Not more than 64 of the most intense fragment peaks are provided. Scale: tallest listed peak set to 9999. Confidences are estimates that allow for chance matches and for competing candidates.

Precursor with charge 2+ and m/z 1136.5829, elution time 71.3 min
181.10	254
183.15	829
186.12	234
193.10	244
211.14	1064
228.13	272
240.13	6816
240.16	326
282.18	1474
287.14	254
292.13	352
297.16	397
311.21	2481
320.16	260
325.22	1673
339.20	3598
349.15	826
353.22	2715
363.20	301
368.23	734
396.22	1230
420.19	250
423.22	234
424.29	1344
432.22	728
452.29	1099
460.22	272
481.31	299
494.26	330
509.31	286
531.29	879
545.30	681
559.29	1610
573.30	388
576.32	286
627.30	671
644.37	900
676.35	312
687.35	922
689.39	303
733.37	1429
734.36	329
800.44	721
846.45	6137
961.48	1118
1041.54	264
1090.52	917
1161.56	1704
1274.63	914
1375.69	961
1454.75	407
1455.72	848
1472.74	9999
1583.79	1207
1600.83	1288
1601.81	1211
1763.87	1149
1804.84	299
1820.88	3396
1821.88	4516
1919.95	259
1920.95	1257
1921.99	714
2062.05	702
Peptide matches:
1. IPAAVGYQPTLAEDLGMLQER [99%]
Modifications: none | Molecular formula: C100H162N26O32S | Theoretical neutral mass: 2271.1569 Da | Precursor mass error: -2.5 ppm | Bond coverage: 16 of 20 | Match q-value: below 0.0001
Explained peaks: y3 = 432.22 | y4 = 545.30 | y5 = 676.35 | y6 = 733.37 | y7 = 846.45 | y8 = 961.48 | y9 = 1090.52 | y10 = 1161.56 | y11 = 1274.63 | y12 = 1375.69 | y13 = 1472.74 | y15 = 1763.87 | y16 = 1820.88 | y17 = 1919.95 | b2 = 211.14 | b3 = 282.18 | b4 = 353.22 | b5 = 452.29 | b6 = 509.31 | b8 = 800.44 | y2-NH3 = 287.14 | y13-NH3 = 1455.72 | y14-NH3 = 1583.79 | a2 = 183.15 | a4 = 325.22 | a5 = 424.29 | a6 = 481.31 | internal-AVG = 228.13 | internal-PAA = 240.13 | internal-YQ = 292.13 | internal-VGY = 320.16 | internal-PAAV = 339.20 | internal-GYQ = 349.15 | internal-PAAVG = 396.22 | internal-PAAVGY = 559.29 | internal-PTLAED = 627.30 | y16 isotope = 1821.88

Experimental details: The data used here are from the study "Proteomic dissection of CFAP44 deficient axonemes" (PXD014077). Derived from Leishmania mexicana MHOM/GT/2001/U1103. Conditions of this sample: strain: MHOM/GT/2001/U1103 Cas9 T7; material: flagellar skeletons (axonemes) of promastigotes; genotype: parental (Cas9 T7); extract: detergent- and salt-insoluble flagellar skeleton fraction. Proteolysis was carried out with trypsin. Fragmentation was carried out by HCD, with Q Exactive as the instrument.